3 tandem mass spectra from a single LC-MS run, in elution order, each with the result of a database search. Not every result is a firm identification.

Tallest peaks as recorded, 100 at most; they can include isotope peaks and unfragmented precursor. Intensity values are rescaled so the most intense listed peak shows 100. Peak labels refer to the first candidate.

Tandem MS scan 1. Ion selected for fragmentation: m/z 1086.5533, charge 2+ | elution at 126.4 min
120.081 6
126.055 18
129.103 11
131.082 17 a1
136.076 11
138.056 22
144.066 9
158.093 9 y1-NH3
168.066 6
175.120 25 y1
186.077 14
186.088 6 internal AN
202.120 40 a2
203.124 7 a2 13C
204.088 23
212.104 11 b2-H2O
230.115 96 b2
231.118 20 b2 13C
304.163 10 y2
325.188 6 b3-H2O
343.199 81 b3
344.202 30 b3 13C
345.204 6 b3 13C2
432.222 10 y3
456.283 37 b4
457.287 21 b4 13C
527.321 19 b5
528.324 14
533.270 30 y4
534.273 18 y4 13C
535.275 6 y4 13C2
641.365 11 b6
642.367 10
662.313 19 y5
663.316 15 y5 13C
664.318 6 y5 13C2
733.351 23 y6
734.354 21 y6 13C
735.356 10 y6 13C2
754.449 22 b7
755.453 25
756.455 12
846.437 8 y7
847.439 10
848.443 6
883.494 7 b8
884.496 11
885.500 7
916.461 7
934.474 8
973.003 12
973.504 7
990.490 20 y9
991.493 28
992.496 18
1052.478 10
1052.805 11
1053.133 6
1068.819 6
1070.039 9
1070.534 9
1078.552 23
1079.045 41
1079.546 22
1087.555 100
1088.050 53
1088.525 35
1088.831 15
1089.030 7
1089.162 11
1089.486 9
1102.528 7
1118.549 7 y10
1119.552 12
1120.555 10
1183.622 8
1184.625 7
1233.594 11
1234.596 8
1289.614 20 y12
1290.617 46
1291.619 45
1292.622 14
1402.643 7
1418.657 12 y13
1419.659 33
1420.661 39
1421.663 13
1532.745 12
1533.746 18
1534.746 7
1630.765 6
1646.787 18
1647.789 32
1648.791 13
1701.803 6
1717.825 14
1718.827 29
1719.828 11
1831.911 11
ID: [+57.0215]-TALLANLEGNQGSLAETQER [75%]

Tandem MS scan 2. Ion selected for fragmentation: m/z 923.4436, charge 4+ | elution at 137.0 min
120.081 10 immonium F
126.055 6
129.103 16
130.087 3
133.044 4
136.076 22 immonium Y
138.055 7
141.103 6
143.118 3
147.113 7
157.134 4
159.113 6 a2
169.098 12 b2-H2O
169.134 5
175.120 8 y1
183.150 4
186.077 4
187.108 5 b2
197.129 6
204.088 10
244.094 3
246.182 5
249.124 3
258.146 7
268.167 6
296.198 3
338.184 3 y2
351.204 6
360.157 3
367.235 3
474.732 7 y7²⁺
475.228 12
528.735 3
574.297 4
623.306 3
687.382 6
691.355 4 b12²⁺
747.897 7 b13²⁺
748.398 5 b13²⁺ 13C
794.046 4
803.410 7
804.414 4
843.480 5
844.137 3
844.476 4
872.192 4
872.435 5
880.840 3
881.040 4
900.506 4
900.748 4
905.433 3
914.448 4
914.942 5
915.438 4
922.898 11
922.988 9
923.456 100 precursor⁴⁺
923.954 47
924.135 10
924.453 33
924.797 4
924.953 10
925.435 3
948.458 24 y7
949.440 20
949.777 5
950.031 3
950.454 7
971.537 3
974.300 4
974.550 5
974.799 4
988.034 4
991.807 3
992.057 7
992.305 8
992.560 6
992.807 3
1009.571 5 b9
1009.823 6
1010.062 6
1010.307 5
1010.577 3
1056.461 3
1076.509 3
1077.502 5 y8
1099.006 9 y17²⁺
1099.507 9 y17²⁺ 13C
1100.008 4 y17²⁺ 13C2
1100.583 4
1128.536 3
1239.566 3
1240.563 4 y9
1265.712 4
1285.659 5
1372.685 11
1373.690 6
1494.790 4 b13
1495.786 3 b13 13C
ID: VSLKPEQQVEDQLPLEQNFNNYQ[+0.9840]PQQQEYR [25%]; alternatively VSLKPEQQVEDQLPLEQNFNNYQPQ[+0.9840]QQEYR [15%]; alternatively VSLKPEQQVEDQLPLEQN[+0.9840]FNNYQPQQQEYR [15%]; alternatively VSLKPEQQVEDQLPLEQNFN[+0.9840]NYQPQQQEYR [10%]
The doubt is over which residue is modified.

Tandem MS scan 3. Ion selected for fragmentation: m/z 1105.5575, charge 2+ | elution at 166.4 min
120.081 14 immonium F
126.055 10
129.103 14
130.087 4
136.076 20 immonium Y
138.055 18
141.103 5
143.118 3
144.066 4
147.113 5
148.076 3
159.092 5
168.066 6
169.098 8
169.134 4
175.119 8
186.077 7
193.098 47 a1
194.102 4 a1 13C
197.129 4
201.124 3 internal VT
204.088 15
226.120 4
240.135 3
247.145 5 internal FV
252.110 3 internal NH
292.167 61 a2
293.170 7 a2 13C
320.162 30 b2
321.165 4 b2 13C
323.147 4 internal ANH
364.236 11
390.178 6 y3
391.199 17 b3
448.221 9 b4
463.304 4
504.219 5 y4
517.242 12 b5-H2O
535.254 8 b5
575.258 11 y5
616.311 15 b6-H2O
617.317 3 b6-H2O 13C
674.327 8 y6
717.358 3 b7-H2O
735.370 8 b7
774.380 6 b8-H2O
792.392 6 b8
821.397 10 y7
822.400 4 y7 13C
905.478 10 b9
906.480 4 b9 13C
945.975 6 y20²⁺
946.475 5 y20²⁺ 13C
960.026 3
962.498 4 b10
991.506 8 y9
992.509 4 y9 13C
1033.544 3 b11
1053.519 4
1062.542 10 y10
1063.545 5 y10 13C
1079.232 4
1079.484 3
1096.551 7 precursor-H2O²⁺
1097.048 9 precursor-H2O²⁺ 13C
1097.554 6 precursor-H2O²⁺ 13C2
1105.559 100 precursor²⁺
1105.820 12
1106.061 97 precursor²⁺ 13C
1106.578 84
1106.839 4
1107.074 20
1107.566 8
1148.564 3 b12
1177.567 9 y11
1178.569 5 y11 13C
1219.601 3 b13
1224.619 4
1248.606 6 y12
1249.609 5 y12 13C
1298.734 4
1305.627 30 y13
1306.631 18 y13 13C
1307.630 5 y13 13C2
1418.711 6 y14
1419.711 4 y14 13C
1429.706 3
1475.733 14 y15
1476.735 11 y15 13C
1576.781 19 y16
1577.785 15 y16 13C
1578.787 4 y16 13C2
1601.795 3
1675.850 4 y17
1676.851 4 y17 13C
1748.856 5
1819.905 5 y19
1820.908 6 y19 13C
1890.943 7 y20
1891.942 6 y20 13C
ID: [+57.0215]-YVAGSVTGLGADAGLFVANHAY [70%]

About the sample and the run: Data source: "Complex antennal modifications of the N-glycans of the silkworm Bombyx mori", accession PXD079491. Species: Bombyx mori. Sample conditions: extract: HILIC glycopeptide enrichment, trypsin in-solution digest. Digestion protease: trypsin. For these measurements the instrument was Q Exactive HF and fragmentation was done by HCD.